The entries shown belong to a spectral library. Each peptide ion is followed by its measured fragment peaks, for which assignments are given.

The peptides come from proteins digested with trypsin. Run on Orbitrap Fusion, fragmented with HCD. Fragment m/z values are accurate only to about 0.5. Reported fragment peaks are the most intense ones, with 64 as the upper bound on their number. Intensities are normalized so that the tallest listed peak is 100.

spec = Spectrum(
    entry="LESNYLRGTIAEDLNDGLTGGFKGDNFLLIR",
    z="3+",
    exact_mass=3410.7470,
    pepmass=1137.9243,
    data=[(129.10,45),(136.10,33,"imm Y"),(147.13,19),(172.97,18),(175.18,39,"y1"),(227.17,21),(228.16,25),(233.16,20),(261.21,22),(284.20,25),(286.17,23),(301.13,20),(400.14,20),(531.19,28),(532.12,20),(560.22,23),(571.67,24),(646.31,19),(668.54,21),(669.36,30),(719.95,29),(775.49,47,"y6"),(778.41,19),(804.63,100,"y15++"),(805.47,32),(853.89,22),(866.58,22),(887.62,21),(890.13,20),(914.87,25),(921.32,29),(947.46,58,"y8"),(948.41,37,"y8 M+1"),(975.70,36,"y18++"),(990.40,32,"y27+++"),(1033.68,31),(1056.46,36),(1057.34,29),(1075.68,46,"y9"),(1088.64,26,"y20-H2O++"),(1097.44,45,"y20++"),(1120.68,29),(1132.33,97),(1133.38,33),(1158.58,30),(1212.91,22),(1222.37,22),(1269.41,23),(1279.43,24),(1286.04,20),(1287.73,23),(1300.51,19),(1319.65,25),(1336.64,33,"y12"),(1337.64,25,"y12 M+1"),(1347.59,21,"b12"),(1402.57,18),(1437.69,27,"y13"),(1438.66,29,"y13 M+1"),(1461.85,25),(1462.67,21),(1491.83,21),(1577.05,19),(1650.54,27)]
)
Match confidence: very high, 99%

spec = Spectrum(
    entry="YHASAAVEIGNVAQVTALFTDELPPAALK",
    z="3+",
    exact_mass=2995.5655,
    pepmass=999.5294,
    data=[(120.24,23),(129.02,30,"y1-H2O"),(136.06,34,"imm Y"),(147.15,15,"y1"),(159.13,21),(185.11,17),(200.15,17),(227.07,14),(228.16,16),(233.20,15),(235.19,13),(284.19,14),(301.14,16,"b2 or b6++"),(331.15,13,"y3"),(372.13,11,"b3"),(470.26,11),(588.38,13),(596.32,100,"y6"),(597.31,22,"y6 M+1"),(601.31,14,"b6 or y11++"),(607.09,12),(668.31,12),(699.51,12),(706.67,13),(709.37,16,"y7"),(731.49,12),(756.06,12,"b15++"),(763.52,12),(781.28,11),(820.17,12),(829.35,16,"b8"),(830.41,13),(832.86,19,"b17-H2O++"),(842.11,16,"b17++"),(845.39,15),(942.38,22,"b9"),(953.53,19,"y9"),(982.64,18),(993.57,18,"prec-H2O+++"),(1005.42,18),(1042.08,18),(1054.52,31,"y10"),(1055.46,16,"y10 M+1"),(1057.34,15),(1085.51,15,"a11"),(1108.95,16),(1114.38,15),(1124.23,16),(1131.14,14),(1138.91,16),(1199.03,14),(1201.26,35,"b23++"),(1202.56,15),(1213.50,14),(1229.11,16),(1249.13,14),(1283.36,23),(1312.37,13),(1314.67,16,"y12"),(1327.79,11),(1337.83,18),(1355.55,13),(1382.39,13),(1435.04,12)]
)
Match confidence: very high, 99%